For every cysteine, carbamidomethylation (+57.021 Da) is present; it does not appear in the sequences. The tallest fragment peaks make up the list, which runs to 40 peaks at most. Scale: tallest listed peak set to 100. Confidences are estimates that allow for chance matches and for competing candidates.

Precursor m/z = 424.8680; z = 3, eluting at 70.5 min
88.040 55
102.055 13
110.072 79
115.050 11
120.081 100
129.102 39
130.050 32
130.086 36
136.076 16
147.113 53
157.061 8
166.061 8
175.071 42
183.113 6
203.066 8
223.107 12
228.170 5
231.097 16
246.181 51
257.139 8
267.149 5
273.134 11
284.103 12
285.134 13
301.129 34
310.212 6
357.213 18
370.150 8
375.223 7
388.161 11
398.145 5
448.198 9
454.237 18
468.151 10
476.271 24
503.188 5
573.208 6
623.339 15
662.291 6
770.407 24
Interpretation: DSYHFFTEVK 99%
Molecular formula: C60H81N13O18
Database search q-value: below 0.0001
Protein's organism: Dicentrarchus labrax
Precursor neutral mass: 1271.582 Da
Fragment assignments:
120.081: immonium F
110.072: immonium H
88.040: a1
147.113: y1
246.181: y2
175.071: a2
129.102: y1-H2O
130.086: y1-NH3
301.129: internal YH
770.407: y6
476.271: y4
357.213: y3-H2O
454.237: y7++
136.076: immonium Y
231.097: internal TE
623.339: y5
285.134: internal HF
102.055: immonium E
273.134: internal YH-CO
388.161: internal SYH
448.198: internal YHF
370.150: internal SYH-H2O
203.066: b2
257.139: internal HF-CO
375.223: y3
228.170: y2-H2O
503.188: b4

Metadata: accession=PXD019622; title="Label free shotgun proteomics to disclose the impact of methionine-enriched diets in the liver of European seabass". The biological material was derived from Dicentrarchus labrax. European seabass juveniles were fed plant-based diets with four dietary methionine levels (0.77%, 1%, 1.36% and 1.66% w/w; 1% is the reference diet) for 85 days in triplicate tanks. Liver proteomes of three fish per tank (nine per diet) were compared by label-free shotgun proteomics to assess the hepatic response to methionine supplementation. Conditions of this sample: material: liver; time: 85 days of feeding. The peptides come from proteins digested with trypsin. Note that the instrument was Q Exactive.